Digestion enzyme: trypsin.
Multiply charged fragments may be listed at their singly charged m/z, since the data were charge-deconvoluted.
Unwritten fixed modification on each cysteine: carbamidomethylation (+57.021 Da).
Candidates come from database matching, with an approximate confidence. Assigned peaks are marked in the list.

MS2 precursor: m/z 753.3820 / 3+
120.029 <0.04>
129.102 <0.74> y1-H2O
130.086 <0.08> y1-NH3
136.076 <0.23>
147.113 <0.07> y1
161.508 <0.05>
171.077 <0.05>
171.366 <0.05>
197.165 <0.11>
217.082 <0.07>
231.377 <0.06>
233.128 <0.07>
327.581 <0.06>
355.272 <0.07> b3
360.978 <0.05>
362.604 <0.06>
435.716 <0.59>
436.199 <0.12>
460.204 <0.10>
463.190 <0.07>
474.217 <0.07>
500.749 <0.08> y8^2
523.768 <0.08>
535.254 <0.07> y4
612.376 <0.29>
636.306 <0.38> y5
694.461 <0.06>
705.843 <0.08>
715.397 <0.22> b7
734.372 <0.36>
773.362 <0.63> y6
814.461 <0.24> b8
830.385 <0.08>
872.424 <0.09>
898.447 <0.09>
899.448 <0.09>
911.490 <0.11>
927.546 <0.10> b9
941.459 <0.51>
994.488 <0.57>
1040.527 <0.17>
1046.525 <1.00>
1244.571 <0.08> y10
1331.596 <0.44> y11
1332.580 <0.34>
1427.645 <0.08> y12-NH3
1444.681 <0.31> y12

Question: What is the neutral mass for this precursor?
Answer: That works out to 2257.124 Da: (m/z − 1.00728) × 3.

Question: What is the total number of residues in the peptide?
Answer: A total of 20 residues.

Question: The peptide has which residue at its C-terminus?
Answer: Lysine (K).

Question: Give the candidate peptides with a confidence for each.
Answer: KLIGSTDVLSEDNIHTVCEK
P(correct): 99%
Close rivals: none found

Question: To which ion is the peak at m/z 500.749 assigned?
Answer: It is y8^2 at m/z 500.749: the last 8 residues (NIHTVCEK), charge 2+.

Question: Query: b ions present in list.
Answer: b3, b7, b8 and b9.

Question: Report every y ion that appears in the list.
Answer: y1, y4, y5, y6, y8, y10, y11 and y12.